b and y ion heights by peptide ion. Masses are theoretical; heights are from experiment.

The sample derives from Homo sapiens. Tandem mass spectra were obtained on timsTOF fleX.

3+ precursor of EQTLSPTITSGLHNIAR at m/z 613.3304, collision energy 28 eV
246.156: 21.0% [y2]
258.108: 32.6% [b2]
359.156: 6.6% [b3]
359.240: 7.9% [y3]
362.217: 15.6% [y6++]
390.727: 15.6% [y7++]
472.240: 15.6% [b4]
473.283: 25.8% [y4]
484.767: 21.3% [y9++]
541.309: 36.0% [y10++]
559.272: 10.2% [b5]
591.833: 39.4% [y11++]
610.342: 25.6% [y5]
640.359: 100.0% [y12++]
683.875: 72.6% [y13++]
723.426: 10.4% [y6]
740.376: 9.3% [b14++]
740.418: 20.4% [y14++]
757.373: 11.1% [b7]
780.448: 39.4% [y7]
790.941: 29.2% [y15++]
867.480: 21.5% [y8]
870.457: 5.7% [b8]
968.527: 26.7% [y9]
1081.611: 14.3% [y10]
1182.659: 15.8% [y11]
1279.712: 8.6% [y12]

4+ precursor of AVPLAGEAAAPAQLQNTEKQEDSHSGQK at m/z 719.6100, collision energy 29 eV
171.113: 9.6% [b2]
419.225: 56.4% [y4]
508.226: 90.4% [y9++]
643.316: 45.8% [y6]
687.318: 43.6% [y12++]
744.340: 100.0% [y13++]
758.343: 79.8% [y7]
780.425: 10.6% [b9]
808.369: 38.3% [y14++]
864.911: 36.2% [y15++]
1012.985: 50.0% [y18++]
1059.545: 9.6% [b21++]
1119.541: 40.4% [y21++]
1143.539: 47.9% [y10]

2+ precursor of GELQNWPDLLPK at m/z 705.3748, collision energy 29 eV
244.166: 38.0% [y2]
357.250: 34.9% [y3]
470.334: 38.0% [y4]
542.257: 100.0% [b5]
585.361: 68.2% [y5]
682.413: 72.9% [y6]
728.336: 44.2% [b6]
868.493: 36.4% [y7]
982.536: 58.9% [y8]
1053.500: 42.6% [b9]
1110.594: 48.8% [y9]
1166.584: 15.5% [b10]

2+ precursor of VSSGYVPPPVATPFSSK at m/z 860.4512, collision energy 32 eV
494.225: 33.3% [b5]
565.298: 63.7% [y5]
593.293: 100.0% [b6]
666.346: 31.6% [y6]
690.346: 21.8% [b7]
737.383: 16.7% [y7]
933.504: 30.3% [y9]
983.520: 13.2% [b10]
1030.557: 19.7% [y10]
1054.557: 15.0% [b11]
1127.609: 26.5% [y11]
1155.604: 33.8% [b12]
1226.678: 20.5% [y12]

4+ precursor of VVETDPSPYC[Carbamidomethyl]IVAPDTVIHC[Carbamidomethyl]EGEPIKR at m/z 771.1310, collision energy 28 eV
328.187: 41.1% [b3]
429.234: 65.2% [b4]
513.351: 65.2% [y4]
544.261: 70.5% [b5]
641.314: 43.8% [b6]
719.877: 66.1% [y12++]
728.346: 50.9% [b7]
825.917: 100.0% [y14++]
861.436: 45.5% [y15++]
910.970: 61.6% [y16++]
967.512: 72.3% [y17++]
988.462: 62.5% [b9]
988.488: 42.0% [y8]
1047.514: 57.2% [b19++]
1047.527: 47.3% [y18++]
1125.547: 36.6% [y9]
1148.493: 79.4% [b10]
1177.585: 62.5% [y20++]
1221.101: 89.3% [y21++]
1261.577: 23.2% [b11]
1431.682: 20.5% [b13]
1438.747: 30.4% [y12]

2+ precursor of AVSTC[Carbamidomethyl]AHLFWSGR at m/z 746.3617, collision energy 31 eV
319.172: 56.7% [y3]
505.252: 58.9% [y4]
519.223: 46.7% [b5]
652.320: 100.0% [y5]
727.319: 77.8% [b7]
765.404: 57.8% [y6]
840.403: 51.1% [b8]
902.463: 14.4% [y7]
973.500: 33.3% [y8]
987.472: 60.0% [b9]
1133.531: 56.7% [y9]
1234.579: 46.7% [y10]

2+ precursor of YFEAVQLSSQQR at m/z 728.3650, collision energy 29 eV
440.182: 29.3% [b3]
511.219: 100.0% [b4]
605.300: 68.3% [y5]
610.287: 65.0% [b5]
718.384: 51.2% [y6]
846.443: 53.7% [y7]
938.462: 61.0% [b8]